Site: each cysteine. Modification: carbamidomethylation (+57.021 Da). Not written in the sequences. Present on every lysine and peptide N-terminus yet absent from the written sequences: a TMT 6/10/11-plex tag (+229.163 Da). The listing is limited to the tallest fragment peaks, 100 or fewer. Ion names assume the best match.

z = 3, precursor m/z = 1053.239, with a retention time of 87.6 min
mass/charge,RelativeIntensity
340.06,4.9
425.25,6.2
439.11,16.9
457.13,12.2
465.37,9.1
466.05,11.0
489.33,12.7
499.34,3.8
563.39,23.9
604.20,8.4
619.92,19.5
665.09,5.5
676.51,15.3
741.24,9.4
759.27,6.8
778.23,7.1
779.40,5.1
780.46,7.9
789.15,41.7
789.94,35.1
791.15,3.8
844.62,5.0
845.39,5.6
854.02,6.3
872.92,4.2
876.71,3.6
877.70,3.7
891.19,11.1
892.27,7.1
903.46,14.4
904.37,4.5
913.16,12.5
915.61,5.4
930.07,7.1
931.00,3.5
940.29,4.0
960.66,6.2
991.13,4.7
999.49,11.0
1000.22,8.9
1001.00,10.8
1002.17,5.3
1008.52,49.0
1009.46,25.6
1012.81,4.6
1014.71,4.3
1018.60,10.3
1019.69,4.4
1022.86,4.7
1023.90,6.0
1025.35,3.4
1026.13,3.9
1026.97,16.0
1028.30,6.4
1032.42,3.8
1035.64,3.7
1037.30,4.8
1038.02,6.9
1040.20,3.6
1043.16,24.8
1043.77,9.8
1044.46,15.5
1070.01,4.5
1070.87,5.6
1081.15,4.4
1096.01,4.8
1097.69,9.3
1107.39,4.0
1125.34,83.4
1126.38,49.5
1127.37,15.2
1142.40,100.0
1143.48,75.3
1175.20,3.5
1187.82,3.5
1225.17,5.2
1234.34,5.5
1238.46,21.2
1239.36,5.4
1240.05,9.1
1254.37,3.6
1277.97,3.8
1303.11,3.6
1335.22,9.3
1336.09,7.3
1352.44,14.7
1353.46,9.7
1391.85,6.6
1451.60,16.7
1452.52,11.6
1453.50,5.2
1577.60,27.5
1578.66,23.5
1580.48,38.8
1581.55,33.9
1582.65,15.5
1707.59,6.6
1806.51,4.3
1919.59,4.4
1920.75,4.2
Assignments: 489.33: y2 +LK, 604.20: y3 +D, 741.24: y4 +H, 457.13: y6^2+ +GD, 1028.30: y7 +D, 1125.34: y8 +P, 1238.46: y9 +L, 1577.60: y12 +PEI, 789.15: y12^2+, 903.46: y14^2+ +VE, 1008.52: y16^2+ +PI, 759.27: b4, 1142.40: b8, 1352.44: b10 +PI, 1451.60: b11 +V, 1580.48: b12 +E, 1335.22: b22^2+, 1107.39: y8-H2O, 999.49: y16-H2O^2+, 1025.35: b7-H2O, 563.39: y8^2+ or y13-H2O^3+, 676.51: y10^2+ or b10^2+, 913.16: y6 or b6-NH3, 1126.38: y8 M+1, 1143.48: b8 M+1, 1353.46: b10 M+1, 1452.52: b11 M+1, 1578.66: y12 M+1, 1581.55: b12 M+1
ID: ICQQNGIVPIVEPEILPDGDHDLK (99%)
Chemical formula: C134[13C]8H231N33[15N]2O43S
Calculated monoisotopic mass: 3156.6895 Da
Intensity explained: 58%
Backbone bonds with an ion: 12 of 23
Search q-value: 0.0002
Termini: one end was not made by the enzyme

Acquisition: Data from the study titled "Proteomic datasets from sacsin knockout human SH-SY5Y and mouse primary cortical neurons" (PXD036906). Sampled organism(s): Mus musculus. Protease: trypsin. Fragmentation method: CID. MS2 resolution: low (0.5 m/z tolerance).